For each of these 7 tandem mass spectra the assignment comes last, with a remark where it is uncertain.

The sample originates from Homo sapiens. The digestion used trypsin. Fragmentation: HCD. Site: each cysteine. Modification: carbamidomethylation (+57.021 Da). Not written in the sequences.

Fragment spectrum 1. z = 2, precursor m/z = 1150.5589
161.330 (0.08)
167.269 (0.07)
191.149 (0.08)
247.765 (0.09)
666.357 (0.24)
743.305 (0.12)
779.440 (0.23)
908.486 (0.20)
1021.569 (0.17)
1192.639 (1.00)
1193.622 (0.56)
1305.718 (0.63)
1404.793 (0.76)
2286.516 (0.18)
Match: MFNN[+0.9840]CEVVLGNLEITYVQR
Certainty: 0.40
Not ruled out: MFN[+0.9840]NCEVVLGNLEITYVQR, 0.40; MFNNCEVVLGNLEITYVQR picked at isotope +1, 0.10
Species: Homo sapiens
Annotation for the first candidate: y5 666.357 | y6 779.440 | y7 908.486 | y8 1021.569 | y10 1192.639 | y11 1305.718 | y12 1404.793

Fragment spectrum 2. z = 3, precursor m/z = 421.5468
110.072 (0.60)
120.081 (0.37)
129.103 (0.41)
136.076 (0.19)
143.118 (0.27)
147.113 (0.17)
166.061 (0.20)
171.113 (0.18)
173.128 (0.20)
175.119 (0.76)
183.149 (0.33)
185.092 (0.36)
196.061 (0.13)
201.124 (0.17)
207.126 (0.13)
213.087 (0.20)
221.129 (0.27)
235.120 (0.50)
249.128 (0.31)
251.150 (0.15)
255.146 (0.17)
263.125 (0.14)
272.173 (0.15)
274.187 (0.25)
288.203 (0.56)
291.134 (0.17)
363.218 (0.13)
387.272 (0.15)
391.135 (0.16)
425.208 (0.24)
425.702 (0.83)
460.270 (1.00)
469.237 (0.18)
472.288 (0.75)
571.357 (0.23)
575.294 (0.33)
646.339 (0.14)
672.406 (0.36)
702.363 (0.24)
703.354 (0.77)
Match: DPLPHGAN[+0.9840]WVR
Certainty: 0.99
Mass error: -1.4 ppm
Species: Homo sapiens
Annotation: imm. H 110.072 | y1 175.119 | a2 185.092 | b2 213.087 | y2 274.187 | y3 460.270 | y8^2+ 469.237 | y4 575.294 | y6 703.354

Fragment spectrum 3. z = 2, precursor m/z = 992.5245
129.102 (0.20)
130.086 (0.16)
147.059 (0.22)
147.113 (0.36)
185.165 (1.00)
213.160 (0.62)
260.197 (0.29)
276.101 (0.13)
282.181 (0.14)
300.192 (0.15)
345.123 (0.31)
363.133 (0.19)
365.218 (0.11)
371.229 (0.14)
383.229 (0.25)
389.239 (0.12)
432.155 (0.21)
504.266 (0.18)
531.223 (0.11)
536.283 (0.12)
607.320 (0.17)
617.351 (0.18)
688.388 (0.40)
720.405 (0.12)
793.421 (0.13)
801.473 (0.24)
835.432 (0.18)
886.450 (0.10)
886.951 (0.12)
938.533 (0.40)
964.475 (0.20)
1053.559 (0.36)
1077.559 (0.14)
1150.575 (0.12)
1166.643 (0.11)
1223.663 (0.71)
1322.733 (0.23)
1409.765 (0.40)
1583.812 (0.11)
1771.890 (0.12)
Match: [+43.0058]-VISTMSVGIDHLALDEIK
Certainty: 0.99
Mass error: -0.1 ppm
Species: Homo sapiens
Annotation: y1-18 129.102 | y1-17 130.086 | y1 147.113 | y2 260.197 | y3-18 371.229 | y3 389.239 | y4 504.266 | y5 617.351 | y6 688.388 | y7 801.473 | y8 938.533 | y9 1053.559 | y10 1166.643 | y11 1223.663 | y12 1322.733 | y13 1409.765

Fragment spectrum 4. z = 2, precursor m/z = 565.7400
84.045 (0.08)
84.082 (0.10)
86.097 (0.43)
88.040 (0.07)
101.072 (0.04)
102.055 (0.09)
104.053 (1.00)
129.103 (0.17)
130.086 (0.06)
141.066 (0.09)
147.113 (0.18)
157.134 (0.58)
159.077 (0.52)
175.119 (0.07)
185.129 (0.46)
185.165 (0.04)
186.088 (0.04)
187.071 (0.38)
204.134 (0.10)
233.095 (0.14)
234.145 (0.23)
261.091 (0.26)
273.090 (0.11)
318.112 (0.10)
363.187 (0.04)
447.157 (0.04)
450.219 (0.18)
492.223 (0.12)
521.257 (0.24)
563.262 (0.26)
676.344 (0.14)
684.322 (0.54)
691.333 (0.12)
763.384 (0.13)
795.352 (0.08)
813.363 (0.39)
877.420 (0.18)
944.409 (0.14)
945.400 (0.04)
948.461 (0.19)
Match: DAMQ[+0.9840]YASESK
Certainty: 0.99
Mass error: +5.0 ppm
Species: Homo sapiens
Annotation: imm. E-18 84.045 | imm. K-17 84.082 | a1 88.040 | imm. E 102.055 | imm. M 104.053 | y1-18 129.103 | y1-17 130.086 | y1 147.113 | a2 159.077 | b2 187.071 | internal MQ[+0.9840]-28 233.095 | y2 234.145 | internal MQ[+0.9840] 261.091 | b3 318.112 | y3 363.187 | b4 447.157 | y4 450.219 | y5 521.257 | y6 684.322 | y7-18 795.352 | y7 813.363 | y8 944.409

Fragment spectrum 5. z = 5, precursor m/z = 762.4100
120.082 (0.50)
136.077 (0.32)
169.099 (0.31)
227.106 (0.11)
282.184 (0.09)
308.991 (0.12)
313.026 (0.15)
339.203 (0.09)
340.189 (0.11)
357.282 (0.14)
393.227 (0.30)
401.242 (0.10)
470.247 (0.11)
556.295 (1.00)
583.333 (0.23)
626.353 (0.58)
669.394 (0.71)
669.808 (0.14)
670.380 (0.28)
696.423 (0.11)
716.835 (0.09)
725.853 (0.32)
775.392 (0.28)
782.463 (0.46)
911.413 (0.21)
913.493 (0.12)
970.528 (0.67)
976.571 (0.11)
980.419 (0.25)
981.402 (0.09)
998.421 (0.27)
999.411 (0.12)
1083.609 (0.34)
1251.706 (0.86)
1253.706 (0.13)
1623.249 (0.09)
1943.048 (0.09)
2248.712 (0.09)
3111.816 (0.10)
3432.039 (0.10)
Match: ENNKDYFSPELLVLYFASSLIIPAIGMIIYFAR
Certainty: 0.90
Mass error: +3.6 ppm
Species: Homo sapiens
Annotation: imm. F 120.082 | imm. Y 136.077 | internal PA 169.099 | internal PE 227.106 | internal IPA 282.184 | internal PEL 340.189 | y3 393.227 | internal SSLI 401.242 | internal PAIGM 470.247 | y4 556.295 | internal PAIGMI 583.333 | y11^2+ 626.353 | b12-18^2+ 716.835 | b12^2+ 725.853 | b13^2+ 775.392 | y6 782.463 | b7 911.413 | y7 913.493 | y8 970.528 | b8-18 980.419 | b8-17 981.402 | b8 998.421 | y9 1083.609 | y11 1251.706

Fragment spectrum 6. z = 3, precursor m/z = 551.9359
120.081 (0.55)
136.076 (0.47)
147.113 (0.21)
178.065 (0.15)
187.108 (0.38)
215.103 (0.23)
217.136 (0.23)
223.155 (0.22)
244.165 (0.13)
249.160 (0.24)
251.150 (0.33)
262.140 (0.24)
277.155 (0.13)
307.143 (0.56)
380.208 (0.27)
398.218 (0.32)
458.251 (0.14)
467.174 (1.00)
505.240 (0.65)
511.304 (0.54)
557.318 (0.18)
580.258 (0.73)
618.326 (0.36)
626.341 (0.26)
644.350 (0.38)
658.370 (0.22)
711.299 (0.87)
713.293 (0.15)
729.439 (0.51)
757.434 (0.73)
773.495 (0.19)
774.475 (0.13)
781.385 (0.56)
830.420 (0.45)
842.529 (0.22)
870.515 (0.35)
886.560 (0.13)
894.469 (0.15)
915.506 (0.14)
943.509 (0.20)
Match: HIFLFDGLMICCK
Certainty: 0.99
Mass error: -1.1 ppm
Species: Homo sapiens
Annotation: imm. F 120.081 | y1 147.113 | a2 223.155 | b2 251.150 | y2 307.143 | b3-18 380.208 | b3 398.218 | y3 467.174 | b4 511.304 | y4 580.258 | b5 658.370 | y5 711.299 | b7 830.420 | a8 915.506 | b8 943.509

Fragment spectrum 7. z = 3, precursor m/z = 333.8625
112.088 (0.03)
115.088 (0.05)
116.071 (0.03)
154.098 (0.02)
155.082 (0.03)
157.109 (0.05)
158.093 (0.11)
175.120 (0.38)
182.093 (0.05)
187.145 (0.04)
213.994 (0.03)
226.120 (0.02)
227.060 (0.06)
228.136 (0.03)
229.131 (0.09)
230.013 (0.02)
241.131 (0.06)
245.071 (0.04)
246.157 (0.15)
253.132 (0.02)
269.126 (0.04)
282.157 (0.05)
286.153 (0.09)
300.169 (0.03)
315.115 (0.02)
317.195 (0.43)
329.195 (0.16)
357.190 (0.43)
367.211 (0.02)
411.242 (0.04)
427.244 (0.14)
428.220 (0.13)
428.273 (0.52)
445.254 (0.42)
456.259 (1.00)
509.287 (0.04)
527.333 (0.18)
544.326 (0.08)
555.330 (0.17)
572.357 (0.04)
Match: REAVVQAAR
Certainty: 0.99
Mass error: +3.5 ppm
Species: Homo sapiens
Annotation: imm. R-17 112.088 | y1-18 157.109 | y1-17 158.093 | y1 175.120 | internal VQ 228.136 | y2-17 229.131 | y2 246.157 | b2-17 269.126 | b2 286.153 | y3-17 300.169 | y3 317.195 | a3 329.195 | b3 357.190 | y4-18 427.244 | y4 445.254 | b4 456.259 | a5 527.333 | y5 544.326 | b5 555.330